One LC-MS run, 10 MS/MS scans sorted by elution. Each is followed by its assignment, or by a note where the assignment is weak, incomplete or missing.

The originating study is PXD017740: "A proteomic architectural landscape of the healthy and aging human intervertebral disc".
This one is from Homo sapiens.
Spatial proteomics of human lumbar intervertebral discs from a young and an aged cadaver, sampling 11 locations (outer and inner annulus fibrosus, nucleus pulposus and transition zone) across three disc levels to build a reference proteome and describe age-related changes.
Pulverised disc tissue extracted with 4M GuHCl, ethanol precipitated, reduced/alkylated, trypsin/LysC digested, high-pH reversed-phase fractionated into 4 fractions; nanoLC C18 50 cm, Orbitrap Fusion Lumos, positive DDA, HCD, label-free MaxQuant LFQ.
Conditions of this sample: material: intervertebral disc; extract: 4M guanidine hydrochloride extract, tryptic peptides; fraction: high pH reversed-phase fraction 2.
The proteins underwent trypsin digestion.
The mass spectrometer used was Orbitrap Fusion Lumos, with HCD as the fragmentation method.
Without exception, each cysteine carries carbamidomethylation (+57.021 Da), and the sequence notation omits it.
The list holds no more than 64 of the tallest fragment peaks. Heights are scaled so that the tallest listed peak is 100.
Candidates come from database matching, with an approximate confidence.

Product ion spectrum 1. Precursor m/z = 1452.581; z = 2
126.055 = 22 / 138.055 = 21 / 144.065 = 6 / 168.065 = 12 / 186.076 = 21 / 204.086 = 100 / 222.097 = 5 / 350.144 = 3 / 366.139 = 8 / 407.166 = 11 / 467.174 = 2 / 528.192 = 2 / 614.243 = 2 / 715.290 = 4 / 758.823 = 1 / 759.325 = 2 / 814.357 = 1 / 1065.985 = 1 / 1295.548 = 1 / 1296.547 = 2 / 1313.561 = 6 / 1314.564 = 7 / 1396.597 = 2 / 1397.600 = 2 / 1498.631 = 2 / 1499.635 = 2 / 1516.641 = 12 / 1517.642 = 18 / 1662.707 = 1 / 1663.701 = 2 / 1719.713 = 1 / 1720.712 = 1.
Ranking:
* EAGQNVTFCCK with an N-glycan of about 1591 Da, composition not settled (0.90)
Matched peaks: oxonium HexNAc fragment (138.055), oxonium HexNAc fragment (144.065), oxonium HexNAc-2H2O (168.065), oxonium HexNAc-H2O (186.076), oxonium HexNAc (204.086), oxonium HexHexNAc (366.139), y3 (467.174), oxonium Hex2HexNAc (528.192), y4 (614.243), y5 (715.290), Y1^2 (758.823), Y1^2 M+1 (759.325), y6 (814.357), Y0 (1313.561), Y0 M+1 (1314.564), Y1 (1516.641), Y1 M+1 (1517.642), Y1+Fuc (1662.707), Y1+Fuc M+1 (1663.701), Y2 (1719.713), Y2 M+1 (1720.712)

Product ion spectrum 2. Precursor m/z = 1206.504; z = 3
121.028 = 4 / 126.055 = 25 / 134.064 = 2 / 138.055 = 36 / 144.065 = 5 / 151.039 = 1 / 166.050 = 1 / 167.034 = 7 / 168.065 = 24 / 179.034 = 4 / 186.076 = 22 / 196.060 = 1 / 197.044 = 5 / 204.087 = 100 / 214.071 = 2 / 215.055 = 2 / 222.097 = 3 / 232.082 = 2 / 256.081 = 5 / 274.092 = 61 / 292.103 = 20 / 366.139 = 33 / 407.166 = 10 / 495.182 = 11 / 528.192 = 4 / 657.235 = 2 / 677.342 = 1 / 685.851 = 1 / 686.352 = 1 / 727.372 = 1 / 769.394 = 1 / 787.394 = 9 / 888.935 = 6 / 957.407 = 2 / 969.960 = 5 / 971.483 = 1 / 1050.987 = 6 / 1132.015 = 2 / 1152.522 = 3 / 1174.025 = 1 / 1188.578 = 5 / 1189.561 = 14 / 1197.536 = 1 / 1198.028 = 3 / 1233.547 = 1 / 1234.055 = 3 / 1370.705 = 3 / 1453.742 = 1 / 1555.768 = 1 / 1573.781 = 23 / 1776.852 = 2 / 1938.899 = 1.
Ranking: not identified

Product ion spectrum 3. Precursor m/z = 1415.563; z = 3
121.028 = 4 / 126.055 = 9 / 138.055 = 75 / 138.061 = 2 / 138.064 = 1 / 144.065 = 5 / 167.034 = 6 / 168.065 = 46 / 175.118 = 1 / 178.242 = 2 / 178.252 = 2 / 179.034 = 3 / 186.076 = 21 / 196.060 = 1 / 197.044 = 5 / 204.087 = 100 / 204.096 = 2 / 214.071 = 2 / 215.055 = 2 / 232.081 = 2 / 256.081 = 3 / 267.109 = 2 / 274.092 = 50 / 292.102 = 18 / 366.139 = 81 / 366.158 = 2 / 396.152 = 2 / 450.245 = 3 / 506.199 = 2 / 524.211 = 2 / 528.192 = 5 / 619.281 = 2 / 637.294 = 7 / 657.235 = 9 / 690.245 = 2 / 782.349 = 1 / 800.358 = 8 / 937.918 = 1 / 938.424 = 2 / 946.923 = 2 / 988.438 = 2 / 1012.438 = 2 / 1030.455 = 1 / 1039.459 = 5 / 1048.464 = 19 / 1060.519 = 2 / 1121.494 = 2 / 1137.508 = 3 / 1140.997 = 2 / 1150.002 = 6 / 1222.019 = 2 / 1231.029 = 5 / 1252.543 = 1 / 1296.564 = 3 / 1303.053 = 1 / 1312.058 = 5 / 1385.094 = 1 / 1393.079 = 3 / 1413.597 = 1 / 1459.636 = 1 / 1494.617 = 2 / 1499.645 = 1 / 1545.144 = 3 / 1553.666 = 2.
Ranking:
* EHEGAIYPDN(HexNAc4Hex5Fuc1NeuAc2)TTDFQR via the M+1 peak (0.90)
Matched peaks: oxonium HexNAc fragment (138.055), oxonium HexNAc fragment (144.065), oxonium HexNAc-2H2O (168.065), y1 (175.118), oxonium HexNAc-H2O (186.076), oxonium HexNAc (204.087), b2 (267.109), oxonium NeuAc-H2O (274.092), oxonium NeuAc (292.102), oxonium HexHexNAc (366.139), b3 (396.152), y3 (450.245), b5-H2O (506.199), b5 (524.211), oxonium Hex2HexNAc (528.192), b6-H2O (619.281), b6 (637.294), oxonium HexHexNAcNeuAc (657.235), b7-H2O (782.349), b7 (800.358), Y0^2 (946.923), b9 (1012.438), Y1^2 (1048.464), Y1+Fuc^2 (1121.494), Y2^2 (1150.002), Y3^2 (1231.029), Y4^2 (1312.058), Y5^2 (1393.079)

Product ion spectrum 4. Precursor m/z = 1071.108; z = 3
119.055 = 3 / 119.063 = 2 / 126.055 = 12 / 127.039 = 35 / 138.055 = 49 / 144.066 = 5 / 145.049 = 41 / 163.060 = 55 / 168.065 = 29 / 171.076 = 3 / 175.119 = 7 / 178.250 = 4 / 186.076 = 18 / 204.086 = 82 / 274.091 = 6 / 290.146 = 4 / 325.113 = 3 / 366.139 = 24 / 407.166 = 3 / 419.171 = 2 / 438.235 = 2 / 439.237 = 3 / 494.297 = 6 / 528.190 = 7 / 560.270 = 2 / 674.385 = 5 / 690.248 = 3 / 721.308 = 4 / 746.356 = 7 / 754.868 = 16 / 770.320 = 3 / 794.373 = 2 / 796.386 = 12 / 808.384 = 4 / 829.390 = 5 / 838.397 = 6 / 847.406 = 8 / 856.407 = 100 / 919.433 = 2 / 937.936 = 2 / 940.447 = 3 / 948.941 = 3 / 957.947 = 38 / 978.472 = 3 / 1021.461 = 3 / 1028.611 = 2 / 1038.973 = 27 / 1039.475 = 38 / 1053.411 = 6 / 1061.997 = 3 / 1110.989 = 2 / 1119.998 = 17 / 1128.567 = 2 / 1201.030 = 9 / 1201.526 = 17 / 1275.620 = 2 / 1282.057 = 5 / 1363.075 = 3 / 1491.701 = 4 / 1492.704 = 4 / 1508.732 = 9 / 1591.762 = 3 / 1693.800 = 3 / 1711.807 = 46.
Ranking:
* YSWFHN(HexNAc2Hex8)GTLLDR (0.90)
Matched peaks: oxonium HexNAc fragment (138.055), oxonium HexNAc fragment (144.066), oxonium HexNAc-2H2O (168.065), y1 (175.119), oxonium HexNAc-H2O (186.076), oxonium HexNAc (204.086), y2 (290.146), oxonium HexHexNAc (366.139), b3-H2O (419.171), oxonium Hex2HexNAc (528.190), y6 (674.385), b5 (721.308), Y0^2 (754.868), Y1^2 (856.407), Y2^2 (957.947), Y3^2 (1038.973), Y3^2 M+1 (1039.475), Y4^2 (1119.998), Y5^2 (1201.030), Y5^2 M+1 (1201.526), Y0 (1508.732), Y1 (1711.807)

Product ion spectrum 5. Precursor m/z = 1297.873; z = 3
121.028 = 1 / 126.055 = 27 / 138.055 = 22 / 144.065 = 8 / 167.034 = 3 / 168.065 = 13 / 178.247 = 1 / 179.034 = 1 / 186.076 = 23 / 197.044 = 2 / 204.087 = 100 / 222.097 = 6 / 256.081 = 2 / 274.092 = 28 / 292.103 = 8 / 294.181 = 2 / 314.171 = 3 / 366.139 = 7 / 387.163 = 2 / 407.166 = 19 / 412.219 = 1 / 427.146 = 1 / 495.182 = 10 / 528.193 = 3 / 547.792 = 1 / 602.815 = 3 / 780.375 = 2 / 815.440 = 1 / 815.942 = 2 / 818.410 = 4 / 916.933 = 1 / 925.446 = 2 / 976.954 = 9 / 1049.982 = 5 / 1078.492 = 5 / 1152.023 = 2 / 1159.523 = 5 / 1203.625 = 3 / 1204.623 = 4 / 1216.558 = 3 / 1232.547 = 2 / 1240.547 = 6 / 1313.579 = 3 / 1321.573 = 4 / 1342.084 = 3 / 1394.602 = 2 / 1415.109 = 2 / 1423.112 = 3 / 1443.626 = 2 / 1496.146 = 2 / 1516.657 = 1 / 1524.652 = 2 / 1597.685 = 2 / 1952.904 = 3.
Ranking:
* DRDQPN(HexNAc6Hex3Fuc1NeuAc1)VSAACLEFK (0.90)
Matched peaks: oxonium HexNAc fragment (138.055), oxonium HexNAc fragment (144.065), oxonium HexNAc-2H2O (168.065), oxonium HexNAc-H2O (186.076), oxonium HexNAc (204.087), oxonium NeuAc-H2O (274.092), oxonium NeuAc (292.103), y2 (294.181), oxonium HexHexNAc (366.139), b3 (387.163), oxonium Hex2HexNAc (528.193), y8 (925.446), Y1^2 (976.954), Y1+Fuc^2 (1049.982), Y2^2 (1078.492), Y3^2 (1159.523), Y4^2 (1240.547), Y5^2 (1321.573), Y1 (1952.904)

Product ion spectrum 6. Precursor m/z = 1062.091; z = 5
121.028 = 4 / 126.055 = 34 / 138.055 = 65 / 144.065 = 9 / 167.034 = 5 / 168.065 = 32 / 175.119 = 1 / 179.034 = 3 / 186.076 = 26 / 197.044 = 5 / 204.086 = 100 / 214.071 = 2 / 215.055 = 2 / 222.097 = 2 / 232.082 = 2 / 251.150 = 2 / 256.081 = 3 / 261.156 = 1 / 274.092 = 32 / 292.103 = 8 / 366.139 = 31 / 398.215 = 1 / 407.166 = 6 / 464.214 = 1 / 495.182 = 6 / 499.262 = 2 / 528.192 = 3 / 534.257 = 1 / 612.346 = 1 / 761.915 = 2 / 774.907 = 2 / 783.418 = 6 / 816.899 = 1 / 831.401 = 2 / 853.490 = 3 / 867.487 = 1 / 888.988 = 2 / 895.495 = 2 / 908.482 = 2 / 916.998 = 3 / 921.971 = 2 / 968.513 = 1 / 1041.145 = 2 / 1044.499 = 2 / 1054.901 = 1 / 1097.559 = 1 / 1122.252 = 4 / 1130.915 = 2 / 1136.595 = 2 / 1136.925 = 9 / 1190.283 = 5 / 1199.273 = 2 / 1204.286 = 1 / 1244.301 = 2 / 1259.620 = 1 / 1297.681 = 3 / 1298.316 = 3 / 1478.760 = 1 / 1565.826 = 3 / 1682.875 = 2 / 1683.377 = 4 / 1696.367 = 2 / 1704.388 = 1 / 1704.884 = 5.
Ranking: unknown

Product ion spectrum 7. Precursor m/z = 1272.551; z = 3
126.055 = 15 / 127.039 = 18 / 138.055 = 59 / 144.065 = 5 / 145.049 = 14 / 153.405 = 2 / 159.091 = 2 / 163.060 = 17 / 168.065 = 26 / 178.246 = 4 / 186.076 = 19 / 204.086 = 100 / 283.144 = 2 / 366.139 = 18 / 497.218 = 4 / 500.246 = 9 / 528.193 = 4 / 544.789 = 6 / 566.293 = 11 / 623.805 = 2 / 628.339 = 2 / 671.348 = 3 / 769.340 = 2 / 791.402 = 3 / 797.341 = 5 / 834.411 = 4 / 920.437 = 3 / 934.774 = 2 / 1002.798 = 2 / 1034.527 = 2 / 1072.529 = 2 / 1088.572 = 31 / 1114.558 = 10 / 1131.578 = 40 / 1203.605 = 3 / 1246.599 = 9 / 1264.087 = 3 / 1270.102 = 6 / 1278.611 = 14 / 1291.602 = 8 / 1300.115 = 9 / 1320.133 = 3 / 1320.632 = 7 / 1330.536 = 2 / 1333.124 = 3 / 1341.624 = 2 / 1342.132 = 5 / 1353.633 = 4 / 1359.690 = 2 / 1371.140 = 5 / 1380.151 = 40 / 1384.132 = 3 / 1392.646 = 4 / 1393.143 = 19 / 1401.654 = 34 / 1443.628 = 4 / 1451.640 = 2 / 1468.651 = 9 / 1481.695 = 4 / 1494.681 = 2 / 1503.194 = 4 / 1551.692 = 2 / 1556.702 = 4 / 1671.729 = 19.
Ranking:
* YFWYHNDTLLDPSLYKHESK with an N-glycan of about 1257 Da, composition not settled, taking the precursor as the M+2 isotope peak (0.90)
Matched peaks: oxonium HexNAc fragment (138.055), oxonium HexNAc fragment (144.065), imm W (159.091), oxonium HexNAc-2H2O (168.065), oxonium HexNAc-H2O (186.076), oxonium HexNAc (204.086), a2 (283.144), oxonium HexHexNAc (366.139), b3 (497.218), y4 (500.246), oxonium Hex2HexNAc (528.193), y9^2 (544.789), y5 (628.339), a5 (769.340), y6 (791.402), b5 (797.341), Y1^3 (920.437), y9 (1088.572), y10 (1203.605), Y0^2 (1278.611), b10 (1353.633), Y1^2 (1380.151), b11 (1468.651), Y2^2 (1481.695)

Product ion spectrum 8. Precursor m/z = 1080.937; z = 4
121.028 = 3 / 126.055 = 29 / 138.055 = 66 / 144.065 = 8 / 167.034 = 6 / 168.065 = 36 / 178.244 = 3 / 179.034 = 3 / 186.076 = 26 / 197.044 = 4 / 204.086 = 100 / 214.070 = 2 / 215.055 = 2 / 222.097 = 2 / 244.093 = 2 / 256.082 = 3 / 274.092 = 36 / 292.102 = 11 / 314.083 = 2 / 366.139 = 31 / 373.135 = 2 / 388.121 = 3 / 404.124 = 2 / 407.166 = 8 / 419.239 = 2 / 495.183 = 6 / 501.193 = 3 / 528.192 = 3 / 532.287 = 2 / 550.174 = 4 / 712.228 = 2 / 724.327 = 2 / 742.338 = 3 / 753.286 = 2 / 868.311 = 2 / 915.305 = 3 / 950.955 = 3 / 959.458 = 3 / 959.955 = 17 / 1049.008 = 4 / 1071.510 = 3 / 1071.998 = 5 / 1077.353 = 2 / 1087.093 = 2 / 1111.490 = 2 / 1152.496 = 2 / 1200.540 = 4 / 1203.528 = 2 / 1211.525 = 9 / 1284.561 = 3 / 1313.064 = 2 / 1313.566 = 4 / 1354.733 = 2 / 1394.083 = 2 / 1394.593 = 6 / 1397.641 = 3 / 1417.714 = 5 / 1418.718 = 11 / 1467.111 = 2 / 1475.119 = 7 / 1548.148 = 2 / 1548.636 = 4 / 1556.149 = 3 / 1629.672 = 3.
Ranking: unidentified

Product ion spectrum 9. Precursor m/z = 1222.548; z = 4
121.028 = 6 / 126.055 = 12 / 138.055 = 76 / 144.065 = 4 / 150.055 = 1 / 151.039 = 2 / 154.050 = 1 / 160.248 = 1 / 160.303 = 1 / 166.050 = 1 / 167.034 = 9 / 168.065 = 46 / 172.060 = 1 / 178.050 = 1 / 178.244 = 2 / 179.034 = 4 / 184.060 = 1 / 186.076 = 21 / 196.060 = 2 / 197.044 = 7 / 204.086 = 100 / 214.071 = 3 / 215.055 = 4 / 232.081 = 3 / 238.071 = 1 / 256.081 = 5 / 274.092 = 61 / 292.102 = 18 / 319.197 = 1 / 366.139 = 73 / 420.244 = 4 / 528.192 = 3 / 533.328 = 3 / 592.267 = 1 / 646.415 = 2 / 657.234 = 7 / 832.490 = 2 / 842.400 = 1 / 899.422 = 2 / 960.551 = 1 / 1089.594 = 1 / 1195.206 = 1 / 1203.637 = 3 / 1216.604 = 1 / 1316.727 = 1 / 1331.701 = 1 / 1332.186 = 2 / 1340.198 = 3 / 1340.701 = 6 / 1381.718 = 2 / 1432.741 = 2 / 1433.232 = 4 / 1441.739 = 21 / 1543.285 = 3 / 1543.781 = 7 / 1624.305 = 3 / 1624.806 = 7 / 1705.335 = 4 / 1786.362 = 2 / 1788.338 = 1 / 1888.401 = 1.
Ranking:
* MVSHHNLTTGATLINEQWLLTTAK with an N-glycan of about 2206 Da, composition not settled, taking the precursor as the M+2 isotope peak (0.90)
Matched peaks: oxonium HexNAc fragment (138.055), oxonium HexNAc fragment (144.065), oxonium HexNAc-2H2O (168.065), oxonium HexNAc-H2O (186.076), oxonium HexNAc (204.086), oxonium NeuAc-H2O (274.092), oxonium NeuAc (292.102), y3 (319.197), oxonium HexHexNAc (366.139), y4 (420.244), oxonium Hex2HexNAc (528.192), y5 (533.328), b5 (592.267), y6 (646.415), oxonium HexHexNAcNeuAc (657.234), y7 (832.490), y8 (960.551), y9 (1089.594), y10 (1203.637), y11 (1316.727), Y0^2 (1340.198), Y0^2 M+1 (1340.701), Y1^2 (1441.739), Y2^2 (1543.285), Y2^2 M+1 (1543.781), Y3^2 (1624.305), Y3^2 M+1 (1624.806), Y4^2 (1705.335), Y5^2 (1786.362)

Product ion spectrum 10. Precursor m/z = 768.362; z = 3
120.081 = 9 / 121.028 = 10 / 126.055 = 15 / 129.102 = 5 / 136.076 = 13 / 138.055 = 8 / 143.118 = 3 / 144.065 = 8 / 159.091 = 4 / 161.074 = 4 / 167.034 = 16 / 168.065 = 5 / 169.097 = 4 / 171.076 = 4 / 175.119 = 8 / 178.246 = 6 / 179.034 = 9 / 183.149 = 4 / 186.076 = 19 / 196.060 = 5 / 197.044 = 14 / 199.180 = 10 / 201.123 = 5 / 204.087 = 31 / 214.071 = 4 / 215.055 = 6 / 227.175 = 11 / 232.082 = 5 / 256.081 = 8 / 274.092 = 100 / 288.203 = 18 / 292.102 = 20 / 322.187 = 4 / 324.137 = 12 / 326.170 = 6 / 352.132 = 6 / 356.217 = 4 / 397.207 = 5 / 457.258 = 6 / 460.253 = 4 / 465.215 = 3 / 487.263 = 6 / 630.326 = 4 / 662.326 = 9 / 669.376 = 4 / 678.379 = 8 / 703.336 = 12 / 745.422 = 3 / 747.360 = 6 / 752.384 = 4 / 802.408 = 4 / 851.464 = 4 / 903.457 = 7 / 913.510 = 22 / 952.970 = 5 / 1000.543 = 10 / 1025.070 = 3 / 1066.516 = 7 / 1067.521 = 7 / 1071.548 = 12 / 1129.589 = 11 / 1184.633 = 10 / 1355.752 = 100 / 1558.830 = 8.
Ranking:
* LLESPATALGDIR and O-linked sugar of composition HexNAc1Hex1NeuAc2 (+947.323 Da), position not fixed by the fragments (0.90)
Matched peaks: oxonium HexNAc fragment (138.055), oxonium HexNAc fragment (144.065), oxonium HexNAc-2H2O (168.065), internal PA (169.097), y1 (175.119), oxonium HexNAc-H2O (186.076), a2 (199.180), oxonium HexNAc (204.087), b2 (227.175), oxonium NeuAc-H2O (274.092), y2 (288.203), oxonium NeuAc (292.102), b3 (356.217), y9^2 (457.258), y4 (460.253), Y0^2 (678.379), y7 (745.422), y9 (913.510), y10 (1000.543), y11 (1129.589), Y0 (1355.752), Y1 (1558.830)